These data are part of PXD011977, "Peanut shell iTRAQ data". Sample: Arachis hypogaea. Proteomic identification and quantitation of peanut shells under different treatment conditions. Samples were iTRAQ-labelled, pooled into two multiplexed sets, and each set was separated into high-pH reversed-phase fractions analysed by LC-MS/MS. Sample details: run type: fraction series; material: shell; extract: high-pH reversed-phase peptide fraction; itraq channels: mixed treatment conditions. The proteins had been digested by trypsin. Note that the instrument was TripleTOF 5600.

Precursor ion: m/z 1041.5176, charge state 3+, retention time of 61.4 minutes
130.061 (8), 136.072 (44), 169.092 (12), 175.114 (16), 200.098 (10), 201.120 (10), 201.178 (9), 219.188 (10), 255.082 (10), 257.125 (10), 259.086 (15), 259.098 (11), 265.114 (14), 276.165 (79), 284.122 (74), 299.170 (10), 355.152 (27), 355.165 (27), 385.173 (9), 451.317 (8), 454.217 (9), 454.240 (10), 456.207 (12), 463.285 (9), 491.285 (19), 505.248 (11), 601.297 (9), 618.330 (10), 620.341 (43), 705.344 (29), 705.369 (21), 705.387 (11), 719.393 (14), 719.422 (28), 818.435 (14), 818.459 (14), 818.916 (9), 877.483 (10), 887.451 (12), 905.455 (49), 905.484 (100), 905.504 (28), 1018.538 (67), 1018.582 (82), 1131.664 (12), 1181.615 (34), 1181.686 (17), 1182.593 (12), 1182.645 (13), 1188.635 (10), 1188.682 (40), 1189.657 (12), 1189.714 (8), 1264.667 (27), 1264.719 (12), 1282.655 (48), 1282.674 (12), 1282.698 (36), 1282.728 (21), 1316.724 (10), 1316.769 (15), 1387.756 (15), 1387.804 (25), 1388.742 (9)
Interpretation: [iTRAQ8plex]-WEVGELYTPADAVAQGLISLSLNDTR
Certainty: very high
Mods: an iTRAQ 8-plex tag on the N-terminus
Formula: C132[13C]7H220N35[15N]O45
Calculated monoisotopic mass: 3121.6238 Da
Mass error: -29.7 ppm
Bonds covered: 14 of 25
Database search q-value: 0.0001
Protein match: DUF1350 domain-containing protein (Ahy_A06g030629, A0A445CX02)
Position in protein: 381-406
Neutral mass: 3121.531 Da
Order not shown by the fragments: G4-E5, P9-V13, G16-S19, L22-D24, T25-R26
Fragment ions:
257.125: int AQG
276.165: y2
284.122: int PAD
299.170: int VAQ
491.285: b1
601.297: y5-NH3
618.330: y5
620.341: b2
705.344: y6
719.393: b3
818.435: y7
887.451: b5-H2O
905.455: b5
1018.538: b6
1181.615: b7
1188.635: y11
1264.667: b8-H2O
1282.655: b8
1316.724: y12
1387.756: y13